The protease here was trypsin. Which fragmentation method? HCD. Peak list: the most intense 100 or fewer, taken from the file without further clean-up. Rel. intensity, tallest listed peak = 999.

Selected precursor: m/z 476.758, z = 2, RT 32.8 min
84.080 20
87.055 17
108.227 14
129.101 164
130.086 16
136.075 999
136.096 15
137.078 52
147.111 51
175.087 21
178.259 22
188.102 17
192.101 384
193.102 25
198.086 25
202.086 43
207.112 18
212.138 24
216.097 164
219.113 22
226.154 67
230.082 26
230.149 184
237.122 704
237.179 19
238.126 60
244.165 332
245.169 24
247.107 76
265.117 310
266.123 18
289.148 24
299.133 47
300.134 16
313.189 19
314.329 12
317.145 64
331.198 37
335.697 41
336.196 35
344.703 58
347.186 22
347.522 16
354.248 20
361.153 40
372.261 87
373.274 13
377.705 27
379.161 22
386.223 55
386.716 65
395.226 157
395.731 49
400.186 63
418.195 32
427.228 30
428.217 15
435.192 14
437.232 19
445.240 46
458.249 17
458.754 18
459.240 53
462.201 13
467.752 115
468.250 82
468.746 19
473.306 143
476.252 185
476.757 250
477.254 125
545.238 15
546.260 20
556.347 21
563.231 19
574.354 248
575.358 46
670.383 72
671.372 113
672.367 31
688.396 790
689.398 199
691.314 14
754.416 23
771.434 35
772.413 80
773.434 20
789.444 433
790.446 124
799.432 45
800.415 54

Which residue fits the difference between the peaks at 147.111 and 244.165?
A gap of 97.054 fits proline (P), residue mass 97.053.

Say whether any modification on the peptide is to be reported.
No, there is none to report.

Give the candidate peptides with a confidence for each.
YTNTTKPK, confident

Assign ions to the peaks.
136.075 = imm Y; 688.396 = y6+; 237.122 = a2+; 789.444 = y7+; 244.165 = y2+; 265.117 = b2+; 476.757 = parent++; 574.354 = y5+; 689.398 = y6+ iso1; 230.149 = TK internal; 129.101 = y1-H2O+; 216.097 = TN internal; 395.226 = y7++; 473.306 = y4+; 477.254 = parent++ iso1; 790.446 = y7+ iso1; 467.752 = parent-H2O++; 671.372 = y6-NH3+; 372.261 = y3+; 468.250 = parent-H2O++ iso1; 772.413 = y7-NH3+; 247.107 = b2-H2O+; 670.383 = y6-H2O+; 226.154 = y2-H2O+; 386.716 = y7-NH3++; 317.145 = TNT internal; 238.126 = a2+ iso1; 344.703 = y6++; 386.223 = y7-H2O++; 137.078 = imm Y iso1; 147.111 = y1+; 395.731 = y7++ iso1; 299.133 = TNT-H2O internal; 575.358 = y5+ iso1; 445.240 = NTTK internal; 335.697 = y6-H2O++; 361.153 = b3-H2O+; 331.198 = TTK internal; 336.196 = y6-H2O++ iso1; 771.434 = y7-H2O+; 418.195 = TNTT internal; 198.086 = TN-H2O internal; 245.169 = y2+ iso1; 212.138 = TK-H2O internal; 379.161 = b3+; 556.347 = y5-H2O+; 84.080 = imm K-NH3; 354.248 = y3-H2O+; 313.189 = TTK-H2O internal; 266.123 = b2+ iso1; 188.102 = TN-CO internal; 87.055 = imm N; 300.134 = TNT-H2O internal iso1; 130.086 = y1-NH3+; 462.201 = b4-H2O+

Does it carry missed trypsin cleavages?
Count: 0.